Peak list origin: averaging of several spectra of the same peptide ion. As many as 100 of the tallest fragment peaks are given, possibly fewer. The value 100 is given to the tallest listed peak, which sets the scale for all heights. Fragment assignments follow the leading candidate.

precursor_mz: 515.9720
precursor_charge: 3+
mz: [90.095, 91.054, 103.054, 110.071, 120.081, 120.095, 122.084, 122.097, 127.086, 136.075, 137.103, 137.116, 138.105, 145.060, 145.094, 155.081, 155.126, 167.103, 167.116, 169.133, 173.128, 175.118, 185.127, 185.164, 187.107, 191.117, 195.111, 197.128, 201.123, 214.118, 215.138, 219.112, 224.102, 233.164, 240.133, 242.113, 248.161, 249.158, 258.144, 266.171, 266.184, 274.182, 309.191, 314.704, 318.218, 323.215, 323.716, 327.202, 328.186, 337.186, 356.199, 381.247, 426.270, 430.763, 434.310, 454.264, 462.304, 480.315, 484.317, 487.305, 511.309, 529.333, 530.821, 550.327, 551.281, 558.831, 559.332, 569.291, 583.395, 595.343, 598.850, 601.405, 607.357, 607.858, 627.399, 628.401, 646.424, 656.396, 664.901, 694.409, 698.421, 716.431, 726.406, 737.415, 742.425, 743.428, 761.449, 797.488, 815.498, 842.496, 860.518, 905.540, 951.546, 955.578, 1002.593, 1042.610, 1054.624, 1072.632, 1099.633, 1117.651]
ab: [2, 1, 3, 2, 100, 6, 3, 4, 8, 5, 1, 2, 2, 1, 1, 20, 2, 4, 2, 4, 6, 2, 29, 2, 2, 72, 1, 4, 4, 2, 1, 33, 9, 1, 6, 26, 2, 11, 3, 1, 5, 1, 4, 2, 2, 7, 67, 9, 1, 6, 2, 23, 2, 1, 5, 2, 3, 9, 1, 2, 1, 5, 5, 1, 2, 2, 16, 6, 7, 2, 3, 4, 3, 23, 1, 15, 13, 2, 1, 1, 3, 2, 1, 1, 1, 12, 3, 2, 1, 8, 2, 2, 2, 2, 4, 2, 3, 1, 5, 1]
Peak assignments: Imm-F = 120.081; int(PG-CO) = 127.086; int(GS) = 145.060; int(PG) = 155.081; y1-H2O = 167.116; int(PV-CO) = 169.133; int(SL-CO) = 173.128; y1 = 185.127; a2 = 191.117; int(PV) = 197.128; int(SL) = 201.123; b2 = 219.112; int(PGS-H2O) = 224.102; int(GSL-H2O) = 240.133; int(PGS) = 242.113; int(GSL) = 258.144; y2-H2O = 266.184; y4²⁺ = 274.182; y5²⁺ = 323.716; int(LVD) = 328.186; y3 = 381.247; y7²⁺ = 430.763; int(PGSLV) = 454.264; int(VR[+10.0083]PV) = 462.304; y8²⁺ = 487.305; y9²⁺ = 530.821; y10-H2O²⁺ = 550.327; y10²⁺ = 559.332; int(PGSLVD) = 569.291; y11-H2O²⁺ = 598.850; y11²⁺ = 607.858; y5 = 646.424; y6 = 761.449; y7 = 860.518; y10 = 1117.651
Proposed peptides:
1. AFLPGSLVDVR[+10.0083]PVR[+10.0083] 99%
PTMs: a heavy SILAC label on R11 and a heavy SILAC label on R14
Residues the ladder does not order: A1-F2, P12-V13

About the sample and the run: Taxon: Escherichia coli. Fragmentation was done with HCD.